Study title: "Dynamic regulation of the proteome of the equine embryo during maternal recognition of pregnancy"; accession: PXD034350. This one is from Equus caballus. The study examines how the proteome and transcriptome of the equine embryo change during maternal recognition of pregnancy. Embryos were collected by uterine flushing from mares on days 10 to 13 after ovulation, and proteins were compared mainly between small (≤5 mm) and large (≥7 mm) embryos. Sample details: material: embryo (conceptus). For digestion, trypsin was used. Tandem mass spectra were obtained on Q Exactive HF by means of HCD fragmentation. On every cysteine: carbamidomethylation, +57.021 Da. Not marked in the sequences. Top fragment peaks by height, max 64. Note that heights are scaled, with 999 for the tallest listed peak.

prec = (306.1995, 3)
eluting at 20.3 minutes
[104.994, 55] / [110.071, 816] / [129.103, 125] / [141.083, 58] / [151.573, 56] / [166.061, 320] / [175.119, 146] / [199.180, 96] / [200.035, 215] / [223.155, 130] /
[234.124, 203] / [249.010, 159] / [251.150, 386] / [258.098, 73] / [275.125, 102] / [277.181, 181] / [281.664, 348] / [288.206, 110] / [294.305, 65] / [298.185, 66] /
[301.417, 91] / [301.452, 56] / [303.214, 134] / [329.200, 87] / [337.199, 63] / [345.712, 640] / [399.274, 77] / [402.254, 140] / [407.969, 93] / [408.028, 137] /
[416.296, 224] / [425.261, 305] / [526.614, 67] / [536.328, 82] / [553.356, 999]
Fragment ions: [(303.214, "y2 +RK"), (416.296, "y3 +L"), (553.356, "y4 +H"), (277.181, "y4(2+)"), (345.712, "y5(2+) +H"), (402.254, "y6(2+) +I"), (251.150, "b4(2+)"), (129.103, "y1-H2O"), (399.274, "y3-NH3"), (536.328, "y4-NH3"), (337.199, "y5-NH3(2+)"), (199.180, "a2"), (275.125, "int(HH)"), (110.071, "imm(H)")]
Candidate peptides:
  LIHHLRK [firm, 99%]
Modified residues: none | Molecular formula: C42H73N15O8 | Share of listed intensity explained: 59% | Protein's organism: Equus caballus